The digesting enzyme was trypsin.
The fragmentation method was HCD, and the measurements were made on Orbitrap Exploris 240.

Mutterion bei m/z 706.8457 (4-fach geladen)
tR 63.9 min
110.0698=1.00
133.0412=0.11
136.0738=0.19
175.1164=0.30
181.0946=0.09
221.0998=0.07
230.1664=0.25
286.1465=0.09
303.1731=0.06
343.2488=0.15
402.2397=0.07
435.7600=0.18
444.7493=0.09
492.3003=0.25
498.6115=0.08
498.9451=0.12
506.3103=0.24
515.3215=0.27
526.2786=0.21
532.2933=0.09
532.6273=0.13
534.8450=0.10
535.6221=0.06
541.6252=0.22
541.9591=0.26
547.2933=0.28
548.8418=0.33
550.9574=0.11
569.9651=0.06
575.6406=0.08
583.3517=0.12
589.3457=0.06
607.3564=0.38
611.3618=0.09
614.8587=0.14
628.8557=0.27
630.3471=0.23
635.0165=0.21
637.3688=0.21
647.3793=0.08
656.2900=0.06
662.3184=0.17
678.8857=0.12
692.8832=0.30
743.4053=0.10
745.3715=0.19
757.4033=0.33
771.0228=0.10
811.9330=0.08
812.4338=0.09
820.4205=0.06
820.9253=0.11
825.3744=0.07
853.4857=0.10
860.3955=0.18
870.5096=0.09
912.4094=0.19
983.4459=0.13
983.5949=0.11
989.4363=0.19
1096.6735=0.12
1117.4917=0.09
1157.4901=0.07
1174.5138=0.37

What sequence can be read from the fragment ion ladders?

The precursor ion at m/z 706.8457 carries charge 4+, so its neutral mass is 2823.354 Da.

y fragments, read from the C-terminus, starting with one water and one proton (19.018):
y1 175.1164: +156.0986 = R
y2 303.1731: +128.0567 = Q
y3 402.2397: +99.0666 = V
y4 515.3215: +113.0818 = L/I
y5 630.3471: +115.0256 = D
y6 745.3715: +115.0244 = D
y7 860.3955: +115.0240 = a gap consistent with D
y8 989.4363: +129.0408 = E
y9 1117.4917: +128.0554 = Q
y10 1174.5138: +57.0221 = G
Step from the final y ion to the whole peptide (MH+): 1649.85 = residues not identified by this step

Reading the b ions from the N-terminus, with a proton (1.007) as the start:
b1 343.2488: +342.2415 = L/I with the terminal +229.16
b? 870.5096: +527.2608 = residues not identified by this step
b? 983.5949: +113.0853 = L/I
b? 1096.6735: +113.0786 = L/I

Joining the ladders at b 1096.6735 and y 1174.5138: 554.18 = residues not identified by this step

Combined: (tmt)-L[gap 527.2608]LL[gap 554.18]GQE[gap 115.0240]DDLVQR. These steps give only the mass of each gap. Read L as L or I.

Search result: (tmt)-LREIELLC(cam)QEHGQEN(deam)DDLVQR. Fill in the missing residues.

The gap of 527.2608 is REIE, calculated 527.270.
The gap of 554.18 is C(cam)QEH, calculated 554.191.
The gap of 115.0240 is N(deam), calculated 115.027.
The whole peptide comes to 2823.402 Da, against 2823.354 measured.

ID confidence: confident, 99%
Identified fragments:
- y(1), 175.1164
- y(2), 303.1731
- y(3), 402.2397
- y(4), 515.3215
- y(5), 630.3471
- y(6), 745.3715
- y(7), 860.3955
- y(8), 989.4363
- y(9), 1117.4917
- y(10), 1174.5138
- y(11)^2+, 656.2900
- b(1), 343.2488
- b(5), 870.5096
- b(5)^2+, 435.7600
- b(6), 983.5949
- b(6)^2+, 492.3003
- b(7), 1096.6735
- b(7)^2+, 548.8418
- b(8)^2+, 628.8557
- b(9)^2+, 692.8832
- b(10)^2+, 757.4033
- b(11)^3+, 550.9574
- b(12)^3+, 569.9651
- y(2)-17, 286.1465
- y(10)-17, 1157.4901
- b(3)-17, 611.3618
- b(5)-17, 853.4857
- immonium H, 110.0698
- immonium C(cam), 133.0412
- cleaved tag, 230.1664